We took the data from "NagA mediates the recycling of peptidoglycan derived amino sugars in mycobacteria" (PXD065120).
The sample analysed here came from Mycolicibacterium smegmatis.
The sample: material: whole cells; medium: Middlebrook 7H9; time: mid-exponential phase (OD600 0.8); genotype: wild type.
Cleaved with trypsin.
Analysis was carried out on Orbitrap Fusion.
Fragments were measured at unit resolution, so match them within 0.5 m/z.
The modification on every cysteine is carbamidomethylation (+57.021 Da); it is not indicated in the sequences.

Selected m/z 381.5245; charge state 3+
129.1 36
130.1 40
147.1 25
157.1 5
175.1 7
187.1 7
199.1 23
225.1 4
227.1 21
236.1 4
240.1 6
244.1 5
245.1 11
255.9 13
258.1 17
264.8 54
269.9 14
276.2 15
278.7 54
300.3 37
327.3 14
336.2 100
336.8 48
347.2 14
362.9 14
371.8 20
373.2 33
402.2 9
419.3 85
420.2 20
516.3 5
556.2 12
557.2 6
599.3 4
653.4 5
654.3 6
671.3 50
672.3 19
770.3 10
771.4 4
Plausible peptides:
1) RFDHDVPEK (99%)
Mods: none
Monoisotopic mass: 1141.5516 Da
Precursor mass error: +0.0 ppm
Explained intensity: 62%
Backbone bonds with an ion: 6 of 8
Source protein: Fatty acid synthase (MSMEI_4637, I7GCU8)
Taxon: Mycolicibacterium smegmatis
Measured neutral mass: 1141.552 Da
Residues the ladder does not order: R1-D3
Explained peaks:
mz,ion
129.1,a1 or y1-H2O
130.1,y1-NH3
147.1,y1
187.1,y3²⁺
276.2,y2
278.7,b4²⁺
327.3,b5-H2O²⁺
336.2,b5²⁺
362.9,y6²⁺
373.2,y3
402.2,b3-NH3
419.3,b3
556.2,b4
557.2,b4 13C
653.4,b5-H2O
654.3,b5-NH3
671.3,b5
672.3,b5 13C
770.3,b6
771.4,b6 13C